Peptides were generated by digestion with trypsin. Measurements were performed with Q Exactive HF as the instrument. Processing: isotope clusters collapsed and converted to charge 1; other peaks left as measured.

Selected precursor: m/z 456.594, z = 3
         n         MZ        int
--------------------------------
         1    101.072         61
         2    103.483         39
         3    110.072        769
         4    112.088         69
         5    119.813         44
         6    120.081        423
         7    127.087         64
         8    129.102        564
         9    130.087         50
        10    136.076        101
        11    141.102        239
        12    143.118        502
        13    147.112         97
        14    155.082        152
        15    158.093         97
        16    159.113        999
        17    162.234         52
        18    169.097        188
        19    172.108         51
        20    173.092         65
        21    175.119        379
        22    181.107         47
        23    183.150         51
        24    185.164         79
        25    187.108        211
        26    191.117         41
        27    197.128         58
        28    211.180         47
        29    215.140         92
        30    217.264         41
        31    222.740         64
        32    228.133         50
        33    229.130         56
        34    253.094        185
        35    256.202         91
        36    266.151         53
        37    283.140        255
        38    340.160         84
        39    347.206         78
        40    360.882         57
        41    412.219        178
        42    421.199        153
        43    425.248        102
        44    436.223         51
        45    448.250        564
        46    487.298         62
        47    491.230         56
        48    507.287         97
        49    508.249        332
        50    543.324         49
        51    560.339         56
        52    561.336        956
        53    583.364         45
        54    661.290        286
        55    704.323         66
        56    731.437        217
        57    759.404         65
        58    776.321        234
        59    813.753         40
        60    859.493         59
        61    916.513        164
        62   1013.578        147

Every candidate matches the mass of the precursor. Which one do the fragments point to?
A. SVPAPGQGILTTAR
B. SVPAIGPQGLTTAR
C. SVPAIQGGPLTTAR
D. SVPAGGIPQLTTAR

Best fit: A
Matched b and y ions stand at 10 for A, 7 for B, 7 for C and 8 for D.

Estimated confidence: firm, 99%
Identified fragments: {"y1": 175.119, "y3": 347.206, "y4": 448.250, "y5": 561.336, "y7": 731.437, "y8": 859.493, "y9": 916.513, "y10": 1013.578, "y10++": 507.287, "b2": 187.108, "y1-NH3": 158.093, "y2-NH3": 229.130, "y5-H2O": 543.324, "b2-H2O": 169.097, "b3-H2O": 266.151, "a2": 159.113, "int(PG-CO)": 127.087, "int(PG)": 155.082, "int(TA)": 173.092, "int(VP)": 197.128, "int(LT)": 215.140, "int(PGQ)": 283.140, "int(PGQG)": 340.160, "int(PAPGQG)": 508.249, "imm Q": 101.072}